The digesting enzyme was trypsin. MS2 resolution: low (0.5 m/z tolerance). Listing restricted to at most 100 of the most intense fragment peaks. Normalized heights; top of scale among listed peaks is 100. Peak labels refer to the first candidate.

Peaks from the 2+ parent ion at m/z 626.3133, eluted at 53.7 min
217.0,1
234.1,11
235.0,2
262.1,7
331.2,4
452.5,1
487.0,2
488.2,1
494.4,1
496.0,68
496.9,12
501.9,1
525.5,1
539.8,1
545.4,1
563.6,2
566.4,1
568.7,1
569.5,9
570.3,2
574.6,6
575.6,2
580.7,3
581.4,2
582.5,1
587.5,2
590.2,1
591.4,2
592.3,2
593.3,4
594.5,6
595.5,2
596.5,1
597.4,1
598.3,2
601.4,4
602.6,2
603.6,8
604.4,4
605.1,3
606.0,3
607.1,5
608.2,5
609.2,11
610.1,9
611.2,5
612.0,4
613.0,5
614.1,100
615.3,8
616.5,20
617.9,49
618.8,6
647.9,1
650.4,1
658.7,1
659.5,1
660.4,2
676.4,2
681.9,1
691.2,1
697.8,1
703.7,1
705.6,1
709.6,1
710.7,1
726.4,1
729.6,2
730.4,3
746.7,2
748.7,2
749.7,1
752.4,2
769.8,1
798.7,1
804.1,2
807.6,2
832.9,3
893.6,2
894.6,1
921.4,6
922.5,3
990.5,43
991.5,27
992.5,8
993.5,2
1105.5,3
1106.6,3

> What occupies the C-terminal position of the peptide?
The residue is lysine (K).

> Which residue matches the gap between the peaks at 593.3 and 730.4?
The peaks are 137.1 apart, matching histidine (H) with residue mass 137.1.

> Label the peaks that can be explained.
* 593.3 = y5
* 730.4 = y6
* 990.5 = y8
* 496.0 = y8++
* 569.5 = y9++
* 262.1 = b2
* 921.4 = b7
* 1105.5 = b9
* 234.1 = a2
* 922.5 = b7 isotope
* 991.5 = y8 isotope

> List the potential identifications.
1. NFPYHFDALK (0.99)

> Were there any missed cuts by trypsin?
Missed cleavages: none.

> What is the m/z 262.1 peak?
At m/z 262.1: b2, corresponding to the first 2 residues (NF), charge 1+.

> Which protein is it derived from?
Sortase (NCTC8185_01744, A0A0H1MYU1, Streptococcus agalactiae), residues 118 to 127 (shared; other genes: 2).

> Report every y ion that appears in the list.
y5, y6, y8 and y9.